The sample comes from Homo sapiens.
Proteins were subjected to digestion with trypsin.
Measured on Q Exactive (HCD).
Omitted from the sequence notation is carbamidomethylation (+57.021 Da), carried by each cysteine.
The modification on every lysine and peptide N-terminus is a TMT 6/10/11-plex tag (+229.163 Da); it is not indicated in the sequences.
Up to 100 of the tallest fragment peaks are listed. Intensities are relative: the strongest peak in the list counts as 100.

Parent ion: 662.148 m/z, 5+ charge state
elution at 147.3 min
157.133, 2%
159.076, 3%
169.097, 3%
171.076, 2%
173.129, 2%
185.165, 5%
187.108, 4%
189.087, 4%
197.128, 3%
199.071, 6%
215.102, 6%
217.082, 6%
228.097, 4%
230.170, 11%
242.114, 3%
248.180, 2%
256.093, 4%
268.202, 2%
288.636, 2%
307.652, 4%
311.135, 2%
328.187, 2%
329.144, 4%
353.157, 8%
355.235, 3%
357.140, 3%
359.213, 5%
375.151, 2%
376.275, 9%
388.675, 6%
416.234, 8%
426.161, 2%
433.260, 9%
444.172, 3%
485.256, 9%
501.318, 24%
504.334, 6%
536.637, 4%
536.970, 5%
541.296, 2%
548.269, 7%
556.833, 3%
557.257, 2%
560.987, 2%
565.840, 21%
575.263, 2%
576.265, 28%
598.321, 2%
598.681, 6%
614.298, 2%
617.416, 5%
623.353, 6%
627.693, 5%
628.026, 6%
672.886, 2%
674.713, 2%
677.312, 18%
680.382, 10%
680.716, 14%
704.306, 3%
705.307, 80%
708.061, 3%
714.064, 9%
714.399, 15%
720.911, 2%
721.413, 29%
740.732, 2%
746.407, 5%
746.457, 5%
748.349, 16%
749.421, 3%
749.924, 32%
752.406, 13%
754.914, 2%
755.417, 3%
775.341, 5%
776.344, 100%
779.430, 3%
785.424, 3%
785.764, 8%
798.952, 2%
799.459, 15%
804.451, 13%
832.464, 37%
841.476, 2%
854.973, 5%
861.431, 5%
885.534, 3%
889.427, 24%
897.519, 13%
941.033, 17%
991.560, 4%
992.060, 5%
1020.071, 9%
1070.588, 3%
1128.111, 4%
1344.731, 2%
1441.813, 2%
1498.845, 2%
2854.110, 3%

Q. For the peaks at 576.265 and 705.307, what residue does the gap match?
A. A difference of 129.042 is observed; it matches glutamate (E), residue mass 129.043.

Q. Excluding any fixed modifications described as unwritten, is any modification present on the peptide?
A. Yes, specifically oxidation on M14.

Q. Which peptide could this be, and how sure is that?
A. EGCEAIVDTGTSLM(+15.99)VGPVDEVRELQK
Confidence: 99%
Next best: none

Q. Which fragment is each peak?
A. y1 376.275; y2 504.334; y3 617.416; y4 746.457; y6^2 501.318; y7^2 565.840; y8^2 623.353; y9^2 672.886; y10 1441.813; y10^2 721.413; y11 1498.845; y11^2 749.924; y12^2 799.459; b1 359.213; b2 416.234; b3 576.265; b4 705.307; b5 776.344; b6 889.427; y5-NH3 885.534; y7-H2O^2 556.833; a3 548.269; a4 677.312; a5 748.349; a6 861.431; internal TG 159.076; internal TS-H2O 171.076; internal VD-CO 187.108; internal TS 189.087; internal PV 197.128; internal DT-H2O 199.071; internal VD 215.102; internal DT 217.082; internal IVD 328.187; internal DTGT 375.151; cleaved tag 230.170

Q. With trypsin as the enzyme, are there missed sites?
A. missed=1; after R22.

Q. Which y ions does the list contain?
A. y1, y2, y3, y4, y6, y7, y8, y9, y10, y11 and y12.